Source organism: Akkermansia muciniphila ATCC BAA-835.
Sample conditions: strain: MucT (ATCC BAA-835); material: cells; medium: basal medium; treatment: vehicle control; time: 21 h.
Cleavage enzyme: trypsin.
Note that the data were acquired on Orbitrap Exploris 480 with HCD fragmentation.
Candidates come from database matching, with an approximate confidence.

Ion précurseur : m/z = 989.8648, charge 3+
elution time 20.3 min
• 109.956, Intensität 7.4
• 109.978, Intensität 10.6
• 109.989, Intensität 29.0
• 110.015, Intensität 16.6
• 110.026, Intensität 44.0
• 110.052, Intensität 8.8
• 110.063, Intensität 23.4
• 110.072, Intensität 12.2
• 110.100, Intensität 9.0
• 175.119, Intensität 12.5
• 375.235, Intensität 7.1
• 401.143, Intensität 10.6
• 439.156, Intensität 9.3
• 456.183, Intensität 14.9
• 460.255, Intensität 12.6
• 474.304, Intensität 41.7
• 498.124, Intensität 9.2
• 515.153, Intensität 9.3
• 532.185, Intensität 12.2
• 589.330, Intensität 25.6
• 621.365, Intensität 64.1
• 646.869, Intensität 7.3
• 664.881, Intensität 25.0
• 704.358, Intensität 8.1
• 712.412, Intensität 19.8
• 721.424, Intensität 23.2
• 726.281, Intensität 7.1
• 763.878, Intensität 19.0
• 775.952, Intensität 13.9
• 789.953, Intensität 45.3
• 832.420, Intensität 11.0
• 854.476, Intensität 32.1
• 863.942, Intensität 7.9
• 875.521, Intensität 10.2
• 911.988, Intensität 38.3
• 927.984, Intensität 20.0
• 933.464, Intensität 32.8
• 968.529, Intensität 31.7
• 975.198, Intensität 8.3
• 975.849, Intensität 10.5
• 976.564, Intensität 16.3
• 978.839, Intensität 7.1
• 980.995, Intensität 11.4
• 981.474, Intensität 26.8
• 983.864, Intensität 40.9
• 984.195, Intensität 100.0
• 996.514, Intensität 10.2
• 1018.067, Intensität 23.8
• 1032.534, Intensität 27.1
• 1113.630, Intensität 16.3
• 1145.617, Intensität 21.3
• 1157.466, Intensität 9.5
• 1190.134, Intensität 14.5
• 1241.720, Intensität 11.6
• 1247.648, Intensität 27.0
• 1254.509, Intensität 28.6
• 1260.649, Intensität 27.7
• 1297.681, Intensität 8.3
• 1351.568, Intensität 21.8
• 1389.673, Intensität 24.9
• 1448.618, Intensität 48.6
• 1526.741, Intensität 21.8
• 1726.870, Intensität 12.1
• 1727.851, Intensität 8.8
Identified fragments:
  175.119 y(1) +R
  375.235 y(3) +SI
  474.304 y(4) +V
  589.330 y(5) +D
  704.358 y(6) +D
  832.420 y(7) +Q
  933.464 y(8) +T
  1032.534 y(9) +V
  1145.617 y(10) +I
  1260.649 y(11) +D
  1389.673 y(12) +E
  1526.741 y(13) +H
  763.878 y(13)(2+)
  1726.870 y(15) +SL
  863.942 y(15)(2+)
  927.984 y(16)(2+) +K
  996.514 y(17)(2+) +H
  875.521 b(9)
  976.564 b(10) +T
  1113.630 b(11) +H
  1241.720 b(12) +K
  621.365 b(12)(2+)
  664.881 b(13)(2+) +S
  721.424 b(14)(2+) +L
  789.953 b(15)(2+) +H
  854.476 b(16)(2+) +E
  911.988 b(17)(2+) +D
  968.529 b(18)(2+) +I
  1018.067 b(19)(2+) +V
  1190.134 b(22)(2+) +TQD
  1247.648 b(23)(2+) +D
  712.412 b(14)-H2O(2+)
  983.864 precursor-H2O(3+)
  984.195 precursor-NH3(3+)
  110.072 imm H
Possible peptides:
1) RVHGGALALTHKSLHEDIVTQDDVSIR [secure]
Mods: none | Formula: C127H211N41O41 | Precursor error: +1.3 ppm | Cleavages seen: 17 of 26 | Source protein: Transcriptional regulator, DeoR family (Amuc_0468, B2UNT6) | Residues: 52-78 | Protein's organism: Akkermansia muciniphila | Residues whose order the peaks leave open: R1-L9, S25-I26
Probably mixed in: GNNDMPPPPAPAQEEGDDE, charge 2, m/z 990.40; its peaks: b(4) 401.143, b(5) 532.185, y(11) 1157.466, y(12) 1254.509, y(13) 1351.568, y(14) 1448.618